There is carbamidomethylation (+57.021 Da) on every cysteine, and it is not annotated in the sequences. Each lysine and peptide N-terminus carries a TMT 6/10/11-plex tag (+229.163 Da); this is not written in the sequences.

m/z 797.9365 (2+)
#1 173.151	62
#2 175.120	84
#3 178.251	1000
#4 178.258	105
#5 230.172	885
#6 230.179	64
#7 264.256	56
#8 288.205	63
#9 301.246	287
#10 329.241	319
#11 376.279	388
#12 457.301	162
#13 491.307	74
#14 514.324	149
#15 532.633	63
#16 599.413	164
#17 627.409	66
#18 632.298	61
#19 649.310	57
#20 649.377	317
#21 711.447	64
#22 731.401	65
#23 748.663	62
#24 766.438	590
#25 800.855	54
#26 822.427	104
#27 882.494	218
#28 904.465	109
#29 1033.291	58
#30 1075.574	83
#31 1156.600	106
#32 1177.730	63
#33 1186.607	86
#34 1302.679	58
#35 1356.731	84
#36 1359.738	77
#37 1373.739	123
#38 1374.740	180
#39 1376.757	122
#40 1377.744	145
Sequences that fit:
#1 VQGLM(+15.99)GDGTDK [very high, 99%]
Modified residues: oxidation on M5
Calculated mass: 1593.8438 Da
Error: +9.2 ppm
Cleavages seen: 7 of 10
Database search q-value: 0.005
Organism: Desulfitobacterium hafniense
Stretches of unproven order: M5-D7, G8-T9
What each peak is: 230.172 [tag ion] | 301.246 [a1] | 329.241 [b1] | 376.279 [y1] | 457.301 [b2] | 491.307 [y2] | 514.324 [b3] | 599.413 [a4] | 627.409 [b4] | 649.377 [y4] | 882.494 [b7-CH4SO] | 904.465 [y7-CH4SO]

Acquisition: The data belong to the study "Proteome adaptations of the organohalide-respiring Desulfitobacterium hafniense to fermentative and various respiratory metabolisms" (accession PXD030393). Derived from Desulfitobacterium hafniense DCB-2. Experimental condition: strain: DCB-2; material: cells; extract: OFF-Gel peptide fraction; fraction: 01. enzyme=trypsin. Acquisition: HCD on Orbitrap Fusion Lumos.